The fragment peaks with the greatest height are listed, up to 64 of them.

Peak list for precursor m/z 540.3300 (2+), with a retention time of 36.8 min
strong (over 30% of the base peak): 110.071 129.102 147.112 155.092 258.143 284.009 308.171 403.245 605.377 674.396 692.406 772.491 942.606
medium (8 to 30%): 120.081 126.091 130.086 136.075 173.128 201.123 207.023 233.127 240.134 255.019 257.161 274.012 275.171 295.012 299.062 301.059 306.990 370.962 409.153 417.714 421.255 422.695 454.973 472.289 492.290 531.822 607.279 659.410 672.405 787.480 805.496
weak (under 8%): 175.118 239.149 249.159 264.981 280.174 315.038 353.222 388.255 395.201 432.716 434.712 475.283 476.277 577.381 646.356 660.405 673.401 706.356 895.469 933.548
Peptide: (+42.01)-HKIALSIQK [99%]
Mods: acetylation on the N-terminus | Molecular formula: C49H86N14O13 | Explained intensity: 61% | Cleavages seen: 7 of 8 | From protein: Protein Smaug homolog 2 (SAMD4B, Q5PRF9) | Position in protein: 347-355 | Organism: Homo sapiens | Measured neutral mass: 1078.645 Da | Order not fixed by the main ion series: H1-K2
Fragment matches: 110.071 [Imm-H], 129.102 [y1-H2O], 130.086 [y1-NH3], 147.112 [y1], 173.128 [internal LS-CO], 201.123 [internal LS], 257.161 [y2-H2O], 258.143 [y2-NH3], 275.171 [y2], 280.174 [a2], 308.171 [b2], 388.255 [y3], 403.245 [b7++], 421.255 [b3], 475.283 [y4], 492.290 [b4], 531.822 [precursor-NH3++], 577.381 [a5], 605.377 [b5], 659.410 [y6], 674.396 [b6-H2O], 692.406 [b6], 772.491 [y7], 787.480 [b7-H2O], 805.496 [b7], 933.548 [b8]

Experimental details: The sample derives from Homo sapiens. The enzyme used for digestion was trypsin. Fragmentation | HCD.